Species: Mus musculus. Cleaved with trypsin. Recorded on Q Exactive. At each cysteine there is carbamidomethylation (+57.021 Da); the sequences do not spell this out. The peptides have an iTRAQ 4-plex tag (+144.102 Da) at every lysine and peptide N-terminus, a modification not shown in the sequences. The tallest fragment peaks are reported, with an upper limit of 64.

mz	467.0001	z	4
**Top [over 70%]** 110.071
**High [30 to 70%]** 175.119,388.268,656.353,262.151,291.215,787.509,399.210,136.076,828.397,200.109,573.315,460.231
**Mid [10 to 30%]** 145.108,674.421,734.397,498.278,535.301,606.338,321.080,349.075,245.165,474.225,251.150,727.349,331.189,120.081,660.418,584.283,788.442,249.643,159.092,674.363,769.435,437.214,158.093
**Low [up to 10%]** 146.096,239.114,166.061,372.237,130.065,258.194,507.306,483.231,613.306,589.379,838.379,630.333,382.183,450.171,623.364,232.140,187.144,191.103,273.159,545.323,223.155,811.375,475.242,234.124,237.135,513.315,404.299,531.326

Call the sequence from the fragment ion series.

The precursor sits at m/z 467.0001 with charge 4+, so the neutral mass is 1863.971 Da.

y ladder (C-terminus first), start = water + proton (19.018):
y1 175.119: +156.101 = R
y2 262.151: +87.032 = S
y3 399.210: +137.059 = H
y4 498.278: +99.068 = V
y5 613.306: +115.028 = D
y6 727.349: +114.043 = N
y7 828.397: +101.048 = T
Subtracting the last y ion from MH+: 1036.58 = a gap (residues unknown)

Stepping through the b ions from the N-terminus, beginning from a proton (1.007):
b1 331.189: +330.182 = W with the terminal +144.10
b2 460.231: +129.042 = E
b3 573.315: +113.084 = L/I
b4 674.363: +101.048 = T

From b 674.363, y 828.397 and the neutral mass: 363.23 = a gap (residues unknown)

So far the sequence reads WELT(363.23 Da)TNDVHSR, with masses in place of the unread parts. Each L may be isoleucine.

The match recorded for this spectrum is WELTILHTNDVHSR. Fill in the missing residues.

ILH weighs 363.227, for the gap of 363.23.
The whole peptide comes to 1863.971 Da, against 1863.971 measured.

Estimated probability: 0.99
Assignments:
175.119 → y1
262.151 → y2
399.210 → y3
200.109 → y3²⁺
498.278 → y4
249.643 → y4²⁺
613.306 → y5
727.349 → y6
828.397 → y7
483.231 → y8²⁺
331.189 → b1
460.231 → b2
573.315 → b3
674.363 → b4
158.093 → y1-NH3
382.183 → y3-NH3
191.103 → y3-H2O²⁺
811.375 → y7-NH3
474.225 → y8-H2O²⁺
656.353 → b4-H2O
769.435 → b5-H2O
545.323 → a3
223.155 → int LH-CO
237.135 → int VH
239.114 → int HT
251.150 → int LH
110.071 → H immonium
159.092 → W immonium
145.108 → intact tag